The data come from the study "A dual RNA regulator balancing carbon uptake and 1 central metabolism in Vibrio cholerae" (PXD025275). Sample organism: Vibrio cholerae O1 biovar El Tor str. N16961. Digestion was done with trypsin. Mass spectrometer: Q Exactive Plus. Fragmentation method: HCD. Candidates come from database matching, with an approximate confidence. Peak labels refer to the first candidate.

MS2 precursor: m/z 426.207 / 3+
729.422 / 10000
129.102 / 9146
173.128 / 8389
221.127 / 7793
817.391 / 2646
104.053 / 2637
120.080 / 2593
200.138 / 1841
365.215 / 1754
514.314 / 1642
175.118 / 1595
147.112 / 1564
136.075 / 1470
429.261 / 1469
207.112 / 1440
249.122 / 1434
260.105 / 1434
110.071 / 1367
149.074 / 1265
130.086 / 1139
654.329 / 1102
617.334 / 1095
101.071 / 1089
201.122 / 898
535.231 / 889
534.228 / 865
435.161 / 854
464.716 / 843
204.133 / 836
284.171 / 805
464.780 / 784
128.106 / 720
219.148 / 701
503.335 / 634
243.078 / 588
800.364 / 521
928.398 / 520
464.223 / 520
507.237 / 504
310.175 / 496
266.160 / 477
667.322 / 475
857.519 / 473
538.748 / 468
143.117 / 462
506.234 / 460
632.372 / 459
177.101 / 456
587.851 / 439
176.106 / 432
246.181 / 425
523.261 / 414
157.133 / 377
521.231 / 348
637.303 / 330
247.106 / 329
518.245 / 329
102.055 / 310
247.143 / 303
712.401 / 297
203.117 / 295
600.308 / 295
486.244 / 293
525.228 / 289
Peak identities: 101.071 (Q immonium), 104.053 (M immonium), 110.071 (H immonium), 129.102 (y1-H2O), 130.086 (y1-NH3), 136.075 (Y immonium), 147.112 (y1), 173.128 (a2), 201.122 (b2), 266.160 (y2-H2O), 284.171 (y2), 464.716 (y7-NH3(2+)), 523.261 (y4-NH3), 534.228 (int(QYNQ)), 538.748 (y8(2+)), 637.303 (y5-NH3), 654.329 (y5), 800.364 (y6-NH3), 817.391 (y6)
Best hit: SIMQYNQQHK
Estimated confidence: confident, 99%
Chemical formula: C54H85N17O17S | Monoisotopic mass: 1275.6030 Da | Intensity explained: 42% | Bonds covered: 5 of 9 | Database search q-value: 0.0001 | From protein: Iron(III) ABC transporter, periplasmic iron-compound-binding protein (VC_A0227, Q9KMU2) | Position in protein: 196-205 | Protein's organism: Vibrio cholerae | Observed mass: 1275.599 Da